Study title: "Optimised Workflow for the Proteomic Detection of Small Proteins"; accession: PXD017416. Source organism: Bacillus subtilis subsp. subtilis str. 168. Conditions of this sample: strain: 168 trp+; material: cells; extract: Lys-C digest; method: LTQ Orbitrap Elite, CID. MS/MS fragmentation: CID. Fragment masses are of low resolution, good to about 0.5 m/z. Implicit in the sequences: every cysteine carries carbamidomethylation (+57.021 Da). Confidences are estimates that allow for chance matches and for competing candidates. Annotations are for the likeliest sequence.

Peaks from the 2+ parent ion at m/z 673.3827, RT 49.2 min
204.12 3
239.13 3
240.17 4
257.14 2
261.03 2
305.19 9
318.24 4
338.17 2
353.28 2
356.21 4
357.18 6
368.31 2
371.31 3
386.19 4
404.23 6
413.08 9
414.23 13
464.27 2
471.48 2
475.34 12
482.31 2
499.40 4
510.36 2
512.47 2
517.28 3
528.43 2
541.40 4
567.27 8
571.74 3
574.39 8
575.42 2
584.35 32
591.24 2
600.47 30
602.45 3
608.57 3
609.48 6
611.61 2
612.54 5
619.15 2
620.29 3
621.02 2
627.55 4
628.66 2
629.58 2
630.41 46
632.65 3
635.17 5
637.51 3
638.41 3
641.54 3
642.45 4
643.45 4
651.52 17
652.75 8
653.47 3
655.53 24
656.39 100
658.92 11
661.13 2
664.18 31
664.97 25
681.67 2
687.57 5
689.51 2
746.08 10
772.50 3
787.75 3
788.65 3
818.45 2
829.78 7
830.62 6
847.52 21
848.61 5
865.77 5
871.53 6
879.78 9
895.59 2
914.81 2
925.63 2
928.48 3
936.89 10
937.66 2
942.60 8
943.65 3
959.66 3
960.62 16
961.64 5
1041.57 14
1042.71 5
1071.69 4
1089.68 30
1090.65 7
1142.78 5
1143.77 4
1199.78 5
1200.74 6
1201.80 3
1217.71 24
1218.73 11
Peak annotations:
ion	m/z
y(2)	204.12
y(3)	305.19
y(4)	404.23
y(5)	475.34
y(6)	574.39
y(7)	687.57
y(8)	847.52
y(9)	960.62
y(10)	1089.68
y(11)	1217.71
b(4)	499.40
b(6)	772.50
b(7)	871.53
b(9)	1041.57
b(10)	1142.78
y(10)-H2O	1071.69
y(11)-NH3	1200.74
b(2)-H2O	239.13
b(2)-NH3	240.17
b(3)-H2O	368.31
b(4)-NH3	482.31
b(11)^2 or y(11)-H2O^2	600.47
parent-H2O^2	664.18
y(6)+i	575.42
y(8)+i	848.61
y(9)+i	961.64
b(9)+i	1042.71
y(10)+i	1090.65
b(10)+i	1143.77
y(11)-NH3+i	1201.80
y(11)+i	1218.73
Potential peptides:
#1 KQEICIVAVTGK (90%)
PTMs: only the fixed ones
Precursor error: +5.4 ppm
Intensity explained: 37%
Backbone bonds with an ion: 10 of 11
Species: Bacillus subtilis
Observed mass: 1344.751 Da